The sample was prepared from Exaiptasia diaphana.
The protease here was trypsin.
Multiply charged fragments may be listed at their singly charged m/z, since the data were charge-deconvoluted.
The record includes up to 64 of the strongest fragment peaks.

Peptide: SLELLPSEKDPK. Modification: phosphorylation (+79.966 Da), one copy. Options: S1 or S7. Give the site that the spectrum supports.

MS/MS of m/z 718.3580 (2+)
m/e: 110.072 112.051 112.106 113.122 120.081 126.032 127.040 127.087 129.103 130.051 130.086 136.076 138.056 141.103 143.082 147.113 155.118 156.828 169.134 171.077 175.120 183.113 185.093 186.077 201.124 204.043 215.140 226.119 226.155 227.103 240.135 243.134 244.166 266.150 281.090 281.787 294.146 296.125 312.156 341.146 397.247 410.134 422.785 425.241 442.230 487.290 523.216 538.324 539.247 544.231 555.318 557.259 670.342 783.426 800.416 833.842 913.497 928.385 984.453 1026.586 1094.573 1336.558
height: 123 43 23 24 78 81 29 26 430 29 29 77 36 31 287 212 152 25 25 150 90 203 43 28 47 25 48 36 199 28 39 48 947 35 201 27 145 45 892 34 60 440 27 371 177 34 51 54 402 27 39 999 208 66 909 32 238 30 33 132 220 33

S1 accounts for b3 at 410.134, y7 at 800.416 and y8 at 913.497, which S7 cannot do. The site of modification is S1; the peptide is S(+79.97)LELLPSEKDPK.

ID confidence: very strong, 99%
Assignments:
147.113	y1
244.166	y2
487.290	y4
800.416	y7
913.497	y8
1026.586	y9
281.090	b2
410.134	b3
523.216	b4
129.103	y1-H2O
130.086	y1-NH3
226.155	y2-H2O
183.113	b2-H3PO4
312.156	b3-H3PO4
425.241	b4-H3PO4
538.324	b5-H3PO4
1094.573	b10-H3PO4
185.093	internal-PS
215.140	internal-LE-CO
243.134	internal-LE
442.230	internal-PSEK
557.259	internal-PSEKD